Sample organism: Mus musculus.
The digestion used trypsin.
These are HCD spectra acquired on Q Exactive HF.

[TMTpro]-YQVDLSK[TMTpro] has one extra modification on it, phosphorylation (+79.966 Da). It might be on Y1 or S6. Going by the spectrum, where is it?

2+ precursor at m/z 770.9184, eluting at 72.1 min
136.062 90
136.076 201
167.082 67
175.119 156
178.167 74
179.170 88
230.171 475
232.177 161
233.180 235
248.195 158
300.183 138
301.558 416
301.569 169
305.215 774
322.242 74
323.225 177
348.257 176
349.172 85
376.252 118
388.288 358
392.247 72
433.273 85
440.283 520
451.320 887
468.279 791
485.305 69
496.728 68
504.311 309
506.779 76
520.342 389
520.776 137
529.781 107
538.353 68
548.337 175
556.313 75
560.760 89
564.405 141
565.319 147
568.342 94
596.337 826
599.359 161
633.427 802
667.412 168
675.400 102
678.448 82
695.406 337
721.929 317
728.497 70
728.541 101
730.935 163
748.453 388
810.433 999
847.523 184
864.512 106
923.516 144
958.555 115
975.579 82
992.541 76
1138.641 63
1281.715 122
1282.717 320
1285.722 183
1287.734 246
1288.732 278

Fits S6, not Y1: b1 at 468.279, b2 at 596.337 and b4 at 810.433. Answer: S6 ([TMTpro]-YQVDLS[Phospho]K[TMTpro]).

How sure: 0.99
Labelled peaks: 451.320 y1; 468.279 b1; 596.337 b2; 695.406 b3; 810.433 b4; 923.516 b5; 520.342 y2-H3PO4; 633.427 y3-H3PO4; 748.453 y4-H3PO4; 847.523 y5-H3PO4; 975.579 y6-H3PO4; 992.541 b6-H3PO4; 440.283 a1; 568.342 a2; 667.412 a3; 721.929 p-H3PO4++; 136.076 immonium Y; 305.215 tag ion